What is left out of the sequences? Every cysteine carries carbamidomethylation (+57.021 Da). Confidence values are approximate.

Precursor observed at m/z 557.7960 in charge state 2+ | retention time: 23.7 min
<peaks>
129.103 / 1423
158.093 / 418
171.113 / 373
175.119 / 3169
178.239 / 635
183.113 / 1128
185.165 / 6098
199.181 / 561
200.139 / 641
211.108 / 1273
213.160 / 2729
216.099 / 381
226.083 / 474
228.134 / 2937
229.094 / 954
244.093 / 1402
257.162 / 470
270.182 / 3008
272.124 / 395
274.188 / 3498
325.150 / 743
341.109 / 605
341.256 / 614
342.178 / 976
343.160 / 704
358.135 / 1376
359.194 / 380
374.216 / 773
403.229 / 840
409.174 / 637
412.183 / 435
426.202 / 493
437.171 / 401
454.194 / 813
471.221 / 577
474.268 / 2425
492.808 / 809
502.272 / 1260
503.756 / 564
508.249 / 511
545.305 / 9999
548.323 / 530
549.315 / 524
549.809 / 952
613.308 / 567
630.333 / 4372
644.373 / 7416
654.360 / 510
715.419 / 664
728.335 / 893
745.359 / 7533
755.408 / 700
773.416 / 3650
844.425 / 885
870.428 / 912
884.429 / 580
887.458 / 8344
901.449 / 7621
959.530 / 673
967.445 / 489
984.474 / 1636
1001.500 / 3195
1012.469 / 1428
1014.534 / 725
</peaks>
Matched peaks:
545.305 → y5
887.458 → y8
644.373 → y6
773.416 → y7
274.188 → y2
1001.500 → y9
175.119 → y1
228.134 → b2
474.268 → y4
984.474 → y9-NH3
244.093 → int(NE)
358.135 → int(NNE)
211.108 → b2-NH3
342.178 → b3
229.094 → int(NN)
870.428 → y8-NH3
403.229 → y3
454.194 → b4-NH3
325.150 → b3-NH3
343.160 → int(NEV)
755.408 → y7-H2O
200.139 → a2
471.221 → b4
226.083 → int(NE-H2O)
257.162 → y2-NH3
158.093 → y1-NH3
272.124 → int(AAE)
216.099 → int(NE-CO)
171.113 → int(VA)
Assignment: INNEVAAEVR
How sure: 99%
PTMs: none; Share of listed intensity explained: 54%; Organism: Moorella thermoacetica; Observed mass: 1113.577 Da; Stretches of unproven order: none
Apparently also in the isolation window: VLGVDQQAQR/2 at m/z 557.31, with b2 213.160, b3 270.182, y3 374.216, y4 502.272, y5 630.333, y6 745.359, y7 844.425, y8 901.449, y9 1014.534

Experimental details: The biological material was derived from Moorella thermoacetica ATCC 39073. Sample conditions: strain: ATCC 39073. For digestion, trypsin was used. The instrument in this experiment was Orbitrap Fusion Lumos; ions were fragmented by HCD.